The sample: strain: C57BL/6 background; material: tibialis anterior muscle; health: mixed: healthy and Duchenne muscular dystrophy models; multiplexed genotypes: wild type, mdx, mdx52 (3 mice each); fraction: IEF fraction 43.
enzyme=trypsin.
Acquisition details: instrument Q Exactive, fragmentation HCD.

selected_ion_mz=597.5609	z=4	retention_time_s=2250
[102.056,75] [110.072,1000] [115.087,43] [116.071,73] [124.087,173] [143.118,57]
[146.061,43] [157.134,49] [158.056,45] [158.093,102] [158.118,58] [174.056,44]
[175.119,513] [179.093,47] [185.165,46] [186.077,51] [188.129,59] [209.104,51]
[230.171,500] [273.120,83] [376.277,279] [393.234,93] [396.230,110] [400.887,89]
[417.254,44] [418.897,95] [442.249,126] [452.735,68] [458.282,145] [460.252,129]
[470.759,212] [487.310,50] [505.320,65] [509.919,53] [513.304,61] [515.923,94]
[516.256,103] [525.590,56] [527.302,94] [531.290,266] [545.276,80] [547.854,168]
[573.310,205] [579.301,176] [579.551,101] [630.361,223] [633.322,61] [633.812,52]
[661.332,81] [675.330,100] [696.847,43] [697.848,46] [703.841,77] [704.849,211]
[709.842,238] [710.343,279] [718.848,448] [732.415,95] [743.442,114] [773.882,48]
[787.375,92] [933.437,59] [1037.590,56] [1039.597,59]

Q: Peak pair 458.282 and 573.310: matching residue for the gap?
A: Measured gap 115.028 versus residue mass 115.027: a match to aspartate (D).

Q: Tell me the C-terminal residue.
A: R, that is, arginine.

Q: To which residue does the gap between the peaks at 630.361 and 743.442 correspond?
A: Gap: 113.081 | Match: leucine or isoleucine (L/I) | Residue mass: 113.084

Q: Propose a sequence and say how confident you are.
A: [+229.1629]-IDDGTSDRPYSHALVAGIDR
Conf.: confident, 99%

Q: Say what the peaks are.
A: 110.072 immonium H; 158.093 y1-NH3; 175.119 y1; 209.104 int(HA); 230.171 tag ion; 273.120 y2-NH3; 458.282 b2; 460.252 y4; 531.290 y5; 545.276 b8^2; 573.310 b3; 630.361 y6; 675.330 b10^2; 709.842 b11-H2O^2; 710.343 b11-H2O^2 M+1; 718.848 b11^2; 743.442 y7; 787.375 b12^2; 933.437 b7